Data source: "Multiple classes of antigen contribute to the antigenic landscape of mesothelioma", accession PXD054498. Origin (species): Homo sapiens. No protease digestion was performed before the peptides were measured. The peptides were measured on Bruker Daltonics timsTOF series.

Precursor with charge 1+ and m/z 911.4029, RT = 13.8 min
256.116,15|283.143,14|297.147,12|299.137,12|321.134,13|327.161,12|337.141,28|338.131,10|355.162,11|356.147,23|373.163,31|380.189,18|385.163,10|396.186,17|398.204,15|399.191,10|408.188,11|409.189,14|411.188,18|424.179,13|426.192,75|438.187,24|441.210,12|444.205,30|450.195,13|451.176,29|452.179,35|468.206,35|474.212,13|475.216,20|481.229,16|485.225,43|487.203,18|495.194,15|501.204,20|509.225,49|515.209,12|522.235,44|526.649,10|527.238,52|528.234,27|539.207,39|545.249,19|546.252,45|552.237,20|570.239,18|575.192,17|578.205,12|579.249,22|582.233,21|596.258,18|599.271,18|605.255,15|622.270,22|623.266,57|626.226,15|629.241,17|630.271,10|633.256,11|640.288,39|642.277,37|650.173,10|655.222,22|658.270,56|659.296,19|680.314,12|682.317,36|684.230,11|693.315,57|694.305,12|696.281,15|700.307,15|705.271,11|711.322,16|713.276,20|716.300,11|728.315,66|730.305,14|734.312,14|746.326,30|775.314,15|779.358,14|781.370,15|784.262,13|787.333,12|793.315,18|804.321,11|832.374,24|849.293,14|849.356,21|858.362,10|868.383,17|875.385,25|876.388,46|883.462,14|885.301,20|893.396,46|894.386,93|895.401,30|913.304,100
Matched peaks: y4 468.206 | y6 +TA 640.288 | y7 +A 711.322 | b4 373.163 | b5 +A 444.205 | b6 +T 545.249 | b7 +N 659.296 | b8 +S 746.326 | y4-H2O 450.195 | y4-NH3 451.176 | y6-H2O 622.270 | y6-NH3 623.266 | y7-H2O 693.315 | y7-NH3 694.305 | b4-H2O 355.162 | b5-H2O 426.192 | b6-H2O 527.238 | b7-NH3 642.277 | b8-H2O 728.315 | parent-H2O 893.396 | parent-NH3 894.386 | b6-H2O isotope 528.234 | parent-NH3 isotope 895.401
ID: EAATATNSF [near certain]
Modified residues: none
Molecular formula: C38H58N10O16
Calculated mass: 910.4032 Da
Error: -8.3 ppm
Matched intensity: 36%
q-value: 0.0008
Taxon: Homo sapiens
Precursor neutral mass: 910.396 Da
Residues whose order the peaks leave open: E1-A2